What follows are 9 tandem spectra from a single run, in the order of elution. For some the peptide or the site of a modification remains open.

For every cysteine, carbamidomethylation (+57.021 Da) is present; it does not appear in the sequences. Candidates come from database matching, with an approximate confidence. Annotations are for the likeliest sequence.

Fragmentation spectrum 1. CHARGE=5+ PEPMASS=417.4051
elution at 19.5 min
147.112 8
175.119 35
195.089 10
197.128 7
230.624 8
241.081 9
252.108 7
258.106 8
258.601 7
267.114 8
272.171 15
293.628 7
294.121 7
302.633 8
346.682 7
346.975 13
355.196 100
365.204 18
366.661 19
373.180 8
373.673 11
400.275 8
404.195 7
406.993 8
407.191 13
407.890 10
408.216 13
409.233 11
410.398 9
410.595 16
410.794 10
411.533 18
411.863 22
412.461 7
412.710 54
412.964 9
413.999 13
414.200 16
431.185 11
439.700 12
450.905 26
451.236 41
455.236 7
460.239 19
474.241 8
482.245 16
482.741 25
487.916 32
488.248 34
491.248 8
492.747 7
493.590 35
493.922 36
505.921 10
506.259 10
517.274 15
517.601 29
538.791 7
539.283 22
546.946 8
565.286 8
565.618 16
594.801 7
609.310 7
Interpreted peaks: 175.12: y1, 195.09: b3++, 252.11: b2, 258.11: b5-H2O++, 258.60: b5-NH3++, 267.11: b5++, 272.17: y2, 293.63: b6-H2O++, 294.12: b6-NH3++, 302.63: b6++, 346.68: y6-NH3++, 355.20: y6++, 366.66: b7++, 404.20: y7-NH3++, 408.22: y10+++, 409.23: y3, 412.71: y7++, 414.00: precursor-NH3^5, 414.20: precursor-NH3^5 M+1, 431.19: b8++, 451.24: y11+++, 482.25: y8-H2O++, 482.74: y8-NH3++, 491.25: y8++, 493.92: y12+++, 517.60: y13+++, 538.79: y9-H2O++, 539.28: y9-NH3++, 565.62: y15+++
Peptide: NHHGSAQEQLR[Deamidated]DGSRHPR
Probability correct: 50%
Not ruled out: NHHGSAQEQ[Deamidated]LRDGSRHPR, 30%; something else, 20%
Positional isomers that this scan does not fully resolve.

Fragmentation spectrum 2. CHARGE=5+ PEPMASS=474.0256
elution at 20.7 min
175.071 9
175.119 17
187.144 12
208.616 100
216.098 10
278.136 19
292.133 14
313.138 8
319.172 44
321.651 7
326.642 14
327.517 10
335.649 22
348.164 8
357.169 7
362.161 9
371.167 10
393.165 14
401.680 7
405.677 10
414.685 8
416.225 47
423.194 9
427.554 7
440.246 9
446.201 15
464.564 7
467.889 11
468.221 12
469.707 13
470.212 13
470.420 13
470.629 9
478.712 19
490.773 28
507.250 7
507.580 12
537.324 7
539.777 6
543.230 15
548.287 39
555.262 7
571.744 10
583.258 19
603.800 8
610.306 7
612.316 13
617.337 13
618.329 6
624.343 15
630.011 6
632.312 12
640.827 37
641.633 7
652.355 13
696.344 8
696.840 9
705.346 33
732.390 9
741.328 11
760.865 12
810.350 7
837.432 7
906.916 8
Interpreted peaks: 175.07: a2, 175.12: y1, 208.62: y4++, 216.10: int SQ, 292.13: b5++, 319.17: y3, 326.64: b6-H2O++, 327.52: y9+++, 335.65: b6++, 362.16: b7-H2O++, 371.17: b7++, 405.68: b8-H2O++, 414.69: b8++, 416.23: y4, 427.55: y12+++, 440.25: y8++, 446.20: b4, 469.71: b9-H2O++, 470.21: b9-H2O++ M+1, 470.42: precursor-NH3^5, 478.71: b9++, 490.77: y9++, 539.78: y10-NH3++, 543.23: b10++, 548.29: y10++, 555.26: a5, 571.74: b11++, 583.26: b5, 603.80: y11-NH3++, 610.31: y6, 612.32: y11++, 632.31: y12-NH3++, 640.83: y12++, 696.34: y13-H2O++, 696.84: y13-NH3++, 705.35: y13++, 741.33: b7, 760.87: y14-NH3++, 810.35: b8-H2O, 906.92: b17++
Peptide: DSSRHSASQEGQDTIRGHPGSR selected as M+1
Probability correct: 99%

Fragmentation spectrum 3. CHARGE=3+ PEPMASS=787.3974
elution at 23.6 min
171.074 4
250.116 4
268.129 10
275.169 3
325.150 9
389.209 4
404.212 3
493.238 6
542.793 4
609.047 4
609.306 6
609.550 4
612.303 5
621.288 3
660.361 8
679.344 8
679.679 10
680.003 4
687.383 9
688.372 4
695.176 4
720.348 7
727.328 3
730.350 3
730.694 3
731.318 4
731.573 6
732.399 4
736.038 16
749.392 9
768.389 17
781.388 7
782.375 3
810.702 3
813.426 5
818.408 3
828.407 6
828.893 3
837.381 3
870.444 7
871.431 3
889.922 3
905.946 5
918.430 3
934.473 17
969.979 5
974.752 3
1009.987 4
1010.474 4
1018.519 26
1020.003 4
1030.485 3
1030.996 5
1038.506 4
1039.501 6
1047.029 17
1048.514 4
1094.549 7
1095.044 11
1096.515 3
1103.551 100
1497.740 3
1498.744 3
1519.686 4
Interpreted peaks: 171.07: int P[Oxidation]G, 250.12: b3-H2O, 268.13: b3, 275.17: y3, 325.15: b4, 389.21: y4, 493.24: b6, 621.29: b8, 687.38: y7, 736.04: y25+++, 749.39: y16++, 768.39: y26+++, 781.39: precursor-H2O+++, 813.43: y18++, 828.41: b20-H2O++, 828.89: b20-NH3++, 870.44: y19++, 905.95: y20++, 934.47: y21++, 969.98: y22++, 1009.99: y23-NH3++, 1018.52: y23++, 1038.51: y24-NH3++, 1047.03: y24++, 1094.55: y25-H2O++, 1095.04: y25-NH3++, 1103.55: y25++
Peptide: GPP[Oxidation]GPAGANGAP[Oxidation]GLRGGAGEP[Oxidation]GKNGAK
Probability correct: 40%
Not ruled out: something else, 60%

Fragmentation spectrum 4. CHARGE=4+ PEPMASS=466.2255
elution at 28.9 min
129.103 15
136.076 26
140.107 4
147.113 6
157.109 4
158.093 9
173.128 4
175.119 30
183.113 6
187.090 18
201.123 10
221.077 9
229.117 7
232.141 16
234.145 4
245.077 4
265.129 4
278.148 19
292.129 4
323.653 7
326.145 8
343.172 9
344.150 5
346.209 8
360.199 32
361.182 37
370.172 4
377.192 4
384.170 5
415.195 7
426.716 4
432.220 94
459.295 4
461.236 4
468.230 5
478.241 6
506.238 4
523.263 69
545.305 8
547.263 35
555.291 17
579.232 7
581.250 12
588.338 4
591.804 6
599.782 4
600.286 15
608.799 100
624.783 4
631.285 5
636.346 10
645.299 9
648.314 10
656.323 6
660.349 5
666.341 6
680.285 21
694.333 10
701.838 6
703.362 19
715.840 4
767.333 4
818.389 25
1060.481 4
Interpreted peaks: 136.08: immonium Y, 157.11: y1-H2O, 158.09: y1-NH3, 175.12: y1, 232.14: y2, 343.17: y3-H2O, 361.18: y3, 370.17: y6++, 426.72: y7++, 555.29: y9++
Peptide: ERM[Oxidation]FNGEKINYTEGR selected as M+2
Probability correct: 65%
Not ruled out: something else, 35%

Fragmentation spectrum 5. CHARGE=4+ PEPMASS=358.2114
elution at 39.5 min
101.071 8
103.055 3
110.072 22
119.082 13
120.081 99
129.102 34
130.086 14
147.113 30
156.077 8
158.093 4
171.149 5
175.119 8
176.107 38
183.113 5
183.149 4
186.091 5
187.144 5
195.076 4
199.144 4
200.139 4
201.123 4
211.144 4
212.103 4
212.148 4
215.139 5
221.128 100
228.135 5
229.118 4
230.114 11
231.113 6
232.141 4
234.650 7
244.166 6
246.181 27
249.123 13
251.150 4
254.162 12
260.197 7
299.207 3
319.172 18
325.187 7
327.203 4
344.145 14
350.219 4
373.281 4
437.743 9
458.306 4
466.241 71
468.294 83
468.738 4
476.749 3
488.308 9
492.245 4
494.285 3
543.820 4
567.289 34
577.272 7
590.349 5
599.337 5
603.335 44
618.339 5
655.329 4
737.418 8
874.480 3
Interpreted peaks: 101.07: immonium Q, 110.07: immonium H, 120.08: immonium F, 129.10: y1-H2O, 130.09: y1-NH3, 147.11: y1, 187.14: a2, 215.14: b2, 246.18: y2, 325.19: b3-H2O, 350.22: int VLH, 437.74: y7++, 492.25: int FTKD, 494.29: y8++, 543.82: y9++, 590.35: y5, 599.34: y10-NH3++, 737.42: y6, 874.48: y7
Peptide: ITQVLHFTKDVK selected as M+1
Probability correct: 99%

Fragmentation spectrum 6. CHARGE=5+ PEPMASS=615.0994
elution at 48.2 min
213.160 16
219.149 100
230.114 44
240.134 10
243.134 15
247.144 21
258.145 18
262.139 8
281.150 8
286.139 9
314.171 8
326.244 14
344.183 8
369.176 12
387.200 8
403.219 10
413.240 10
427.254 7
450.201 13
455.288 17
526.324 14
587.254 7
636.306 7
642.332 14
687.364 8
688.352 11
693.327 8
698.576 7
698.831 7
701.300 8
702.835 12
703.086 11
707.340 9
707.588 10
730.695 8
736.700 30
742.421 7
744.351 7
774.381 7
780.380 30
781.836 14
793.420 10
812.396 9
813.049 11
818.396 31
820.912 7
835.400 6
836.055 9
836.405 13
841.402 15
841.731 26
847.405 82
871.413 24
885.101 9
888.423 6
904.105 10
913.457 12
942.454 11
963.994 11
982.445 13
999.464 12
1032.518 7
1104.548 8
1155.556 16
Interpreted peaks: 219.15: a2, 240.13: int KE-H2O, 243.13: int EL, 247.14: b2, 258.15: int KE, 262.14: y2, 286.14: int N[Deamidated]GL, 450.20: y4, 587.25: y5, 642.33: y12++, 701.30: y6, 707.34: b14-H2O++, 736.70: y21+++, 780.38: y22+++, 812.40: y15-NH3++, 818.40: y23+++, 820.91: y15++, 847.41: y24+++, 871.41: y8, 885.10: y25+++, 904.11: y26+++, 913.46: y17++, 942.45: y27+++, 963.99: y18++, 982.45: y9-NH3, 999.46: y9, 1032.52: y19++, 1104.55: y21++, 1155.56: y11
Peptide: VFN[Deamidated]GLSNMGSHTGKELDKGVQGLNHGMDK
Probability correct: 75%
Not ruled out: VFNGLSN[Deamidated]MGSHTGKELDKGVQGLNHGMDK, 15%

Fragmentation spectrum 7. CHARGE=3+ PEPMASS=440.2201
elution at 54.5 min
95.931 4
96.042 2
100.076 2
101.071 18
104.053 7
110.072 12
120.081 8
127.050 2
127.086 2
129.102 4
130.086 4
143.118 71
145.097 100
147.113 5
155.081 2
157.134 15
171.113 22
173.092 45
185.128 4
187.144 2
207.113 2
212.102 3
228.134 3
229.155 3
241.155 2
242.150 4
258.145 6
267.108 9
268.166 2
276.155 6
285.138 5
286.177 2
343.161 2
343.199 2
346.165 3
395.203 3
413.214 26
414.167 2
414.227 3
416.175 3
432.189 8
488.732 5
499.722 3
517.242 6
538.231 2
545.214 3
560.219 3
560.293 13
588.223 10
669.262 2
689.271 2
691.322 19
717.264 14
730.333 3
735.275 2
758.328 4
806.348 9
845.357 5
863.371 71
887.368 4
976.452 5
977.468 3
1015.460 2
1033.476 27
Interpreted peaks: 104.05: immonium M, 110.07: immonium H, 120.08: immonium F, 129.10: y1-H2O, 130.09: y1-NH3, 143.12: int IG-CO, 145.10: a2, 147.11: y1, 155.08: b2-H2O, 157.13: int AI-CO, 171.11: int IG, 173.09: b2, 185.13: int AI, 207.11: y3++, 228.13: int GIG, 242.15: int AIG, 258.15: y2-H2O, 267.11: int HE, 268.17: b3-H2O, 276.16: y2, 286.18: b3, 343.16: int GIGD, 343.20: b4, 346.17: y5++, 395.20: y3-H2O, 413.21: y3, 416.18: int MFH, 432.19: y7++, 488.73: y8++, 517.24: y9++, 545.21: int MFHE, 691.32: y5, 806.35: y6, 845.36: y7-H2O, 863.37: y7, 976.45: y8, 1015.46: y9-H2O, 1033.48: y9
Peptide: TAIGIGDMFHEK
Probability correct: 99%

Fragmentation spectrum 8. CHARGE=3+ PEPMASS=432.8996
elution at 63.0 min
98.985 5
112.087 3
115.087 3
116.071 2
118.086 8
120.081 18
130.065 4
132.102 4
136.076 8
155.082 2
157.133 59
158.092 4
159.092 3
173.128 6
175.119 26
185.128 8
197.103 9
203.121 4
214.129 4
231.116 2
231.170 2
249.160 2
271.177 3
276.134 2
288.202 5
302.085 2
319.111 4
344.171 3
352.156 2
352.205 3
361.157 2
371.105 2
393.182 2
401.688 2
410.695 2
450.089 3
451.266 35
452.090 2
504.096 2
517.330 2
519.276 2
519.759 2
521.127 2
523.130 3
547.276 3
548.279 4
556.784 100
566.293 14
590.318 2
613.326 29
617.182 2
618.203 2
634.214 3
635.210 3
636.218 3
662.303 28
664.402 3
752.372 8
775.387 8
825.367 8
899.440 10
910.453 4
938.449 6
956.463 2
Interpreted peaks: 112.09: immonium R-NH3, 120.08: immonium F, 136.08: immonium Y, 157.13: a2, 158.09: y1-NH3, 159.09: immonium W, 175.12: y1, 185.13: b2, 214.13: int GR, 271.18: y2-NH3, 288.20: y2, 451.27: y3, 519.76: y7-NH3++, 547.28: int GRFW, 548.28: y4-H2O, 556.78: y8++, 566.29: y4, 613.33: y9++, 752.37: y5, 899.44: y6
Peptide: ALGRFWDYLR
Probability correct: 99%

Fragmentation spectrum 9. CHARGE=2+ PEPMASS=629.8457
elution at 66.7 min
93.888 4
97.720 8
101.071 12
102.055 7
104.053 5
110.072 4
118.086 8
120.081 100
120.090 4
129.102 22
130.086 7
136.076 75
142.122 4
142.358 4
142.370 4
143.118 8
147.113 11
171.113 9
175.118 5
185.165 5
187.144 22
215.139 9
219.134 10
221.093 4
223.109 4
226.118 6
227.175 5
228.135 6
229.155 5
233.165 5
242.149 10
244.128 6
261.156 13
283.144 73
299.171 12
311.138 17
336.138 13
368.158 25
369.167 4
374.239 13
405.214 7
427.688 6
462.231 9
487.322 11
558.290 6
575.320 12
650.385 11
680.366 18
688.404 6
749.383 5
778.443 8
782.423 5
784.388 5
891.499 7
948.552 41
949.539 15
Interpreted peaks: 101.07: immonium Q, 120.08: immonium F, 129.10: y1-H2O, 130.09: y1-NH3, 136.08: immonium Y, 143.12: int GL-CO, 147.11: y1, 171.11: int GL, 221.09: int YG, 227.18: int IL, 228.14: int LN, 242.15: int LQ, 244.13: y2-NH3, 261.16: y2, 283.14: a2, 299.17: int GLQ, 311.14: b2, 368.16: b3, 374.24: y3, 405.21: int LQY, 462.23: int YGLQ, 487.32: y4, 650.39: y5, 778.44: y6, 948.55: y8
Peptide: FYGLQYILNK
Probability correct: 99%

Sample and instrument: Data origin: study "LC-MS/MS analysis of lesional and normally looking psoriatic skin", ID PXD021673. Biological source: Homo sapiens. Digestion enzyme: trypsin. Spectra were acquired by HCD fragmentation; the instrument was Q Exactive.